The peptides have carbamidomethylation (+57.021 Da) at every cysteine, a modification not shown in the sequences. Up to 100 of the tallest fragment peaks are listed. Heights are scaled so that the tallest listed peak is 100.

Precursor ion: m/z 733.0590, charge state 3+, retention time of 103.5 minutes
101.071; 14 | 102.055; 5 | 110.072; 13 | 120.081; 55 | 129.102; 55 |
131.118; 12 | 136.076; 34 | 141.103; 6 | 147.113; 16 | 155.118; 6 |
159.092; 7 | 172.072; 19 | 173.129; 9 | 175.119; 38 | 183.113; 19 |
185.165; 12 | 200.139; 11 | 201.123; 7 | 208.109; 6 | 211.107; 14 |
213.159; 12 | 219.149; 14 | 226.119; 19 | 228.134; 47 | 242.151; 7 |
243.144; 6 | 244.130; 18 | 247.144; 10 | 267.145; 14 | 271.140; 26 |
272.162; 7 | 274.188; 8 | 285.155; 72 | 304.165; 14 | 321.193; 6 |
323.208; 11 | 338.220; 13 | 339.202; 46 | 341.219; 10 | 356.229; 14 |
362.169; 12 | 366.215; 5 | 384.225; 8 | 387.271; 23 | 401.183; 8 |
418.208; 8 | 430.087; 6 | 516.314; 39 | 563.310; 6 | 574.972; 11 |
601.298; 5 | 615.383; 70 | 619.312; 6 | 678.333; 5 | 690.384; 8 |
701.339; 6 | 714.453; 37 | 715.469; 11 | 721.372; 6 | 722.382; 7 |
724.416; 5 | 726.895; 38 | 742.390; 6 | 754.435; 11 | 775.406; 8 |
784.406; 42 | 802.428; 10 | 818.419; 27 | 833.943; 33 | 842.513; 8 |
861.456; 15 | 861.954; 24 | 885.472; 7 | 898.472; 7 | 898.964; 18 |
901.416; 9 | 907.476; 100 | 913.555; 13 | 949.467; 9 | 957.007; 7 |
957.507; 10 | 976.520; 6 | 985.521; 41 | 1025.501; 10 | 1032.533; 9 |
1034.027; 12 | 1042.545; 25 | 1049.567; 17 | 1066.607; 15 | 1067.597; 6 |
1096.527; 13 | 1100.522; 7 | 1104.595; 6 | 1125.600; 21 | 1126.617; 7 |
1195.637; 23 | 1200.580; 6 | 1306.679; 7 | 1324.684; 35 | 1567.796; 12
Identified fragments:
175.119 → y1
274.188 → y2
387.271 → y3
516.314 → y4
615.383 → y5
714.453 → y6
842.513 → y7
913.555 → y8
1066.607 → y9
1195.637 → y10
1324.684 → y11
726.895 → y12 2+
1567.796 → y13
784.406 → y13 2+
833.943 → y14 2+
907.476 → y15 2+
957.007 → y16 2+
985.521 → y17 2+
1042.545 → y18 2+
228.134 → b2
285.155 → b3
384.225 → b4
678.333 → b12 2+
1049.567 → y9-NH3
1306.679 → y11-H2O
775.406 → y13-H2O 2+
898.472 → y15-H2O 2+
898.964 → y15-NH3 2+
976.520 → y17-H2O 2+
1034.027 → y18-NH3 2+
211.107 → b2-NH3
267.145 → b3-H2O
366.215 → b4-H2O
200.139 → a2
356.229 → a4
172.072 → internal NG
185.165 → internal LV-CO
213.159 → internal LV
219.149 → internal VF-CO
244.130 → internal DK
247.144 → internal VF
271.140 → internal NGV
304.165 → internal GVF
362.169 → internal FVD
418.208 → internal NGVF
101.071 → Q immonium
102.055 → E immonium
110.072 → H immonium
120.081 → F immonium
957.507 → y16 2+ isotope
Call: INGVFVDKEEH[Oxidation]AQVVELVR (90%)
Modified residues: oxidation on H11 | Error: +0.6 ppm | Protein match: Na(+)/H(+) exchange regulatory cofactor NHE-RF3 (Pdzk1, Q9JIL4) | Location: 58-76 | Observed mass: 2196.155 Da | Residues the ladder does not order: none

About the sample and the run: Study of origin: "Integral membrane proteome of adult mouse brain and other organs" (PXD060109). The sample is from Mus musculus. Sample details: genotype: wild type; material: kidney; extract: integral membrane fraction (carbonate-extracted); time: adult. Digested with trypsin.